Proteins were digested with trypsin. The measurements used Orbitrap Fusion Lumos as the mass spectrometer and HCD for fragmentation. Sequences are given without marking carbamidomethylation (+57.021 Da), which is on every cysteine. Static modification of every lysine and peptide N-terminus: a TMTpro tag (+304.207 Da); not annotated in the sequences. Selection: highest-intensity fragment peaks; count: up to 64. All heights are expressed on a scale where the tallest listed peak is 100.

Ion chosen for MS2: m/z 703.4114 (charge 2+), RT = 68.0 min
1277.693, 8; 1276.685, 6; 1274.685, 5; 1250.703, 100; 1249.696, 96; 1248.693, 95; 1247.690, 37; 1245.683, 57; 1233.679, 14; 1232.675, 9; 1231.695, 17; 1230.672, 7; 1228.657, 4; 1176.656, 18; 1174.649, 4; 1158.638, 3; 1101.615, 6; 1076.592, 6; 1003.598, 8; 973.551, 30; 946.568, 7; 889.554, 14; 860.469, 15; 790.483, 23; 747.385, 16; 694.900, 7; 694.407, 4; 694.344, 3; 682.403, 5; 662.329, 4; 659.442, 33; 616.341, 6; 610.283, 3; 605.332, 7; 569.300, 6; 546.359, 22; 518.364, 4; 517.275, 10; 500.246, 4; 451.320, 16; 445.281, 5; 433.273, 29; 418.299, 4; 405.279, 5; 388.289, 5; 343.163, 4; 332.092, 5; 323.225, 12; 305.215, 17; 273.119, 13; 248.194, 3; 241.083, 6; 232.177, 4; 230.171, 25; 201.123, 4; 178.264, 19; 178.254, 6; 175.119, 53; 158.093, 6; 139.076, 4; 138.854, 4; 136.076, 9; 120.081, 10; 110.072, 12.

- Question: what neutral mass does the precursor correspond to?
  Multiplying (m/z − 1.00728) by 2 gives a neutral mass of 1404.808 Da.

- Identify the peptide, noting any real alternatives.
  QLLMVGGLDR, 99%

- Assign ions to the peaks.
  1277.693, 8 none; 1276.685, 6 none; 1274.685, 5 none; 1250.703, 100 none; 1249.696, 96 none; 1248.693, 95 none; 1247.690, 37 none; 1245.683, 57 none; 1233.679, 14 none; 1232.675, 9 none; 1231.695, 17 b9; 1230.672, 7 none; 1228.657, 4 none; 1176.656, 18 none; 1174.649, 4 none; 1158.638, 3 none; 1101.615, 6 none; 1076.592, 6 none; 1003.598, 8 b7; 973.551, 30 y9; 946.568, 7 b6; 889.554, 14 b5; 860.469, 15 y8; 790.483, 23 b4; 747.385, 16 y7; 694.900, 7 parent-NH3 2+; 694.407, 4 parent-H2O 2+; 694.344, 3 none; 682.403, 5 none; 662.329, 4 none; 659.442, 33 b3; 616.341, 6 y6; 610.283, 3 none; 605.332, 7 none; 569.300, 6 none; 546.359, 22 b2; 518.364, 4 a2; 517.275, 10 y5; 500.246, 4 y5-NH3; 451.320, 16 none; 445.281, 5 none; 433.273, 29 b1; 418.299, 4 none; 405.279, 5 a1; 388.289, 5 none; 343.163, 4 internal-GGLD; 332.092, 5 none; 323.225, 12 none; 305.215, 17 intact tag; 273.119, 13 y2-NH3; 248.194, 3 none; 241.083, 6 none; 232.177, 4 none; 230.171, 25 none; 201.123, 4 none; 178.264, 19 none; 178.254, 6 none; 175.119, 53 y1; 158.093, 6 y1-NH3; 139.076, 4 none; 138.854, 4 none; 136.076, 9 none; 120.081, 10 none; 110.072, 12 none.

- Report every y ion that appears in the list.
  y1, y5, y6, y7, y8 and y9.